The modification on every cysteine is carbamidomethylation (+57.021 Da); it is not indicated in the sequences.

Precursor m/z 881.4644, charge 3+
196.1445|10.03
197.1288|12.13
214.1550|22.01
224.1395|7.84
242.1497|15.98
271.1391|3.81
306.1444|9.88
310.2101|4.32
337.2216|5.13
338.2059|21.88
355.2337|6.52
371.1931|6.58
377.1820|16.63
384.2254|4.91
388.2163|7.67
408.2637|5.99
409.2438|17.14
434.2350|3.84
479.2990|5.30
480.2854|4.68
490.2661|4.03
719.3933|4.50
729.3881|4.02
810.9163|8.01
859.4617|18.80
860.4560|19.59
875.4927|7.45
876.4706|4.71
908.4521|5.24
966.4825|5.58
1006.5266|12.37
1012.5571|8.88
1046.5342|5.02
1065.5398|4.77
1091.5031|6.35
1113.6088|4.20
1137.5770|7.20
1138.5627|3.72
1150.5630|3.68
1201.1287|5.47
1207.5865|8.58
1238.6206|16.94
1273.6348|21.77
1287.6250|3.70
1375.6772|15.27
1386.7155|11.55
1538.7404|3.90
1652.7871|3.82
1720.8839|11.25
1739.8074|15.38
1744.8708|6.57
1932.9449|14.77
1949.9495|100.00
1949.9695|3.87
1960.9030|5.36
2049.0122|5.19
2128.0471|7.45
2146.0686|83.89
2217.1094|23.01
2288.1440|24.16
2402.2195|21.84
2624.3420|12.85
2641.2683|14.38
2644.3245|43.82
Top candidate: QIIAAPVPLSNYHTMFPQSISATR
Estimated confidence: confident, 99%
Lower-ranked matches: none found
Mods: none
Formula: C119H188N32O34S
Calculated monoisotopic mass: 2641.3686 Da
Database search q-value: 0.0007
From protein: RRM domain-containing protein (NEMVEDRAFT_v1g216000, A7SQW0)
Species: Nematostella vectensis
Fragment matches:
196.1445|10.03 ?
197.1288|12.13 internal-PV
214.1550|22.01 a2
224.1395|7.84 b2-H2O
242.1497|15.98 b2
271.1391|3.81 ?
306.1444|9.88 ?
310.2101|4.32 internal-VPL
337.2216|5.13 b3-H2O
338.2059|21.88 b3-NH3
355.2337|6.52 b3
371.1931|6.58 ?
377.1820|16.63 ?
384.2254|4.91 ?
388.2163|7.67 ?
408.2637|5.99 b4-H2O
409.2438|17.14 b4-NH3
434.2350|3.84 y4
479.2990|5.30 b5-H2O
480.2854|4.68 b5-NH3
490.2661|4.03 ?
719.3933|4.50 ?
729.3881|4.02 ?
810.9163|8.01 ?
859.4617|18.80 y8
860.4560|19.59 ?
875.4927|7.45 ?
876.4706|4.71 ?
908.4521|5.24 ?
966.4825|5.58 y17-H2O 2+
1006.5266|12.37 y9
1012.5571|8.88 ?
1046.5342|5.02 ?
1065.5398|4.77 ?
1091.5031|6.35 ?
1113.6088|4.20 ?
1137.5770|7.20 y10
1138.5627|3.72 ?
1150.5630|3.68 ?
1201.1287|5.47 y22 2+
1207.5865|8.58 ?
1238.6206|16.94 y11
1273.6348|21.77 ?
1287.6250|3.70 ?
1375.6772|15.27 y12
1386.7155|11.55 ?
1538.7404|3.90 y13
1652.7871|3.82 y14
1720.8839|11.25 ?
1739.8074|15.38 y15
1744.8708|6.57 ?
1932.9449|14.77 ?
1949.9495|100.00 y17
1949.9695|3.87 ?
1960.9030|5.36 ?
2049.0122|5.19 y18
2128.0471|7.45 y19-H2O
2146.0686|83.89 y19
2217.1094|23.01 y20
2288.1440|24.16 y21
2402.2195|21.84 ?
2624.3420|12.85 ?
2641.2683|14.38 ?
2644.3245|43.82 ?

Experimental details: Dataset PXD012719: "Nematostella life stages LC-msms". The sample was prepared from Nematostella vectensis. Proteolysis: trypsin. Instrument: Q Exactive. Charge deconvolution was applied to those fragments whose charge was readable.